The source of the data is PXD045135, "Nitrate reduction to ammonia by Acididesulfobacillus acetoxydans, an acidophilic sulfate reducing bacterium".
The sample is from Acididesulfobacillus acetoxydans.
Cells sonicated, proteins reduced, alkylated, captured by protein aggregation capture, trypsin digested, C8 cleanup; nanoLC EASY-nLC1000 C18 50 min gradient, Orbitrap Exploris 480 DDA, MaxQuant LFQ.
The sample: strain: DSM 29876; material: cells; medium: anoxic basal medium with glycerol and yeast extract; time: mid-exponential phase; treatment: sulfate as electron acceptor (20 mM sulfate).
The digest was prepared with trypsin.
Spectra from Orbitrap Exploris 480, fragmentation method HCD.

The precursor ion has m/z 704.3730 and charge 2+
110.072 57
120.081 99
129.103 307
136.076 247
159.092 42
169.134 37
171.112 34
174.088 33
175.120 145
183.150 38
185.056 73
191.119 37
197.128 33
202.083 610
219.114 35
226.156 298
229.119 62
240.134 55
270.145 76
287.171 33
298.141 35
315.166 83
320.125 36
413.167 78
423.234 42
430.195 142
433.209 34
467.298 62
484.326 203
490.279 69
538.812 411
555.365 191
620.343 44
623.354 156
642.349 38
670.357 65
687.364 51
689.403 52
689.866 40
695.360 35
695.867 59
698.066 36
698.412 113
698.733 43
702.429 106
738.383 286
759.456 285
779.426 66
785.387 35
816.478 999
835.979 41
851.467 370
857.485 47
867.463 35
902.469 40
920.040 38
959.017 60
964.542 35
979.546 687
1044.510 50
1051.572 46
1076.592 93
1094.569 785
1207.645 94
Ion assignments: {"979.546": "y8", "538.812": "y9²⁺", "851.467": "y7", "738.383": "y6", "136.076": "immonium Y", "623.354": "y5", "175.120": "y1", "120.081": "immonium F", "490.279": "y8²⁺", "670.357": "b6", "695.867": "p-NH3²⁺", "620.343": "y10²⁺", "423.234": "y3", "695.360": "p-H2O²⁺", "785.387": "b7"}
Call: [Gln->pyro-Glu]-QGYPKLDSITFR
Match probability: 99%
Mods: cyclisation to pyroglutamate on the N-terminus
Intensity explained: 32%
Cleavages seen: 8 of 11
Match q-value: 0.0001
Source protein: Glutathione-binding protein GsiB (DEACI_1382, A0A8S0WN53)
Measured neutral mass: 1406.731 Da
Apparently also in the isolation window: SNIDYGGFAPVLR (2+, m/z 704.87): b2 202.083, b3 315.166, b4 430.195, y4 484.326, y5 555.365, y6 702.429, y7 759.456, y8 816.478, y10 1094.569, y11 1207.645